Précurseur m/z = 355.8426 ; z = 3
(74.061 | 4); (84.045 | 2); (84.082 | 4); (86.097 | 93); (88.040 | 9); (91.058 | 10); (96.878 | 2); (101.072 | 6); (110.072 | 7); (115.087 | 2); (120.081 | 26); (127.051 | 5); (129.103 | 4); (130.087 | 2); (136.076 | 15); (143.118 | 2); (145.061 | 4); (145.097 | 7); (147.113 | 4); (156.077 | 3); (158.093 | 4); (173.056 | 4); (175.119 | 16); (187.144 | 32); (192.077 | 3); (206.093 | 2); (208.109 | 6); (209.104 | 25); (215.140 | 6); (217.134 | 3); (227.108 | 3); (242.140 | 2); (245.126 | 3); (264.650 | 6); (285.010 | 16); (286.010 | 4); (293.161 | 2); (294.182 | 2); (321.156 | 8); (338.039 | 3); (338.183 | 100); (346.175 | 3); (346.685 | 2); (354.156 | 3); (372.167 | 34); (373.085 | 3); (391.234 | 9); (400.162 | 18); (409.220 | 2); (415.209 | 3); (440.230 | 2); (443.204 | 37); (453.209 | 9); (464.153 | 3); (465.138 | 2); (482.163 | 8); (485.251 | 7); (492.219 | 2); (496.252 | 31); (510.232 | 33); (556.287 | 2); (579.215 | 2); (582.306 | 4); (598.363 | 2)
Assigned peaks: y1 +R (175.12), y2 +Y (338.18), y3 +D (453.21), y3^2 (227.11), y4 +G (510.23), b2 +AH (209.10), b3 +Y (372.17), b4 +A (443.20), b5 +L (556.29), y1-NH3 (158.09), y2-NH3 (321.16), y4-H2O (492.22), b3-H2O (354.16), a4 (415.21), GD-CO internal (145.06), GD internal (173.06), HYAL internal (485.25), imm. L/I (86.10), imm. D (88.04), imm. H (110.07), imm. Y (136.08)
Putative peptide: AHYALGDYR [99%]
Molecular formula: C48H68N14O14
Theoretical neutral mass: 1064.5039 Da
Precursor error: +1.9 ppm
Bonds covered: 7 of 8
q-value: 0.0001
Organism: Saccharomyces cerevisiae
Measured neutral mass: 1064.506 Da
Order taken from the database: A1-H2

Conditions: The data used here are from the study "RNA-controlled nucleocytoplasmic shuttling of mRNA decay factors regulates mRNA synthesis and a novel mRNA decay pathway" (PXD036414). Sample: Saccharomyces cerevisiae. Conditions of this sample: treatment: anti-FLAG pull-down (bait Xrn1-FLAG); extract: SDS-PAGE in-gel tryptic digest. Digestion: trypsin. How were the spectra acquired? On Q Exactive, using HCD.